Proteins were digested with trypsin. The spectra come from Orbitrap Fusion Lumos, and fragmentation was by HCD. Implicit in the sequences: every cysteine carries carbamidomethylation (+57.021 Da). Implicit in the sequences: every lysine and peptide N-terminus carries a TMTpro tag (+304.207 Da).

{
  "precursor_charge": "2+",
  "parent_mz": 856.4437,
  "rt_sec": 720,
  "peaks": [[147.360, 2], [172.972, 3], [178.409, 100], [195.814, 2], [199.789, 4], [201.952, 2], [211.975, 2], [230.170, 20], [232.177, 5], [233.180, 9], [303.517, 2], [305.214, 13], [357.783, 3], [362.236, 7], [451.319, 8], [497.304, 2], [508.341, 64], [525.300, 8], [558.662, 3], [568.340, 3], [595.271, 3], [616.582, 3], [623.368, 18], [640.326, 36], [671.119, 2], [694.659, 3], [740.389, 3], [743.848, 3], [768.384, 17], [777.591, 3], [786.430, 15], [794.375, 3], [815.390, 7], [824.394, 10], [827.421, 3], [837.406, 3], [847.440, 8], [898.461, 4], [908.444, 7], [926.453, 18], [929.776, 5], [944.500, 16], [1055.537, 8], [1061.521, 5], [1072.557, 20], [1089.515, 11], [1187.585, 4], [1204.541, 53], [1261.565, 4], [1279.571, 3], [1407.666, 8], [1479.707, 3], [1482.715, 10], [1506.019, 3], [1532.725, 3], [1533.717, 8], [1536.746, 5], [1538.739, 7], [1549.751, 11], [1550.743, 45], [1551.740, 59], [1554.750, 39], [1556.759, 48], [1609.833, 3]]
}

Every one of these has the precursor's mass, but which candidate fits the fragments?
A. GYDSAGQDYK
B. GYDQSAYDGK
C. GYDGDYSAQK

B fits best. The b and y ion matches total 7 for A, 15 for B and 7 for C.

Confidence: near certain
Annotation:
  305.214 whole tag
  362.236 b1
  451.319 y1
  497.304 a2
  508.341 y2
  525.300 b2
  623.368 y3
  640.326 b3
  740.389 a4
  768.384 b4
  786.430 y4
  837.406 b5-H2O
  847.440 precursor-H2O^2
  898.461 a6
  908.444 b6-H2O
  926.453 b6
  944.500 y6
  1055.537 y7-NH3
  1061.521 a7
  1072.557 y7
  1089.515 b7
  1187.585 y8
  1204.541 b8
  1261.565 b9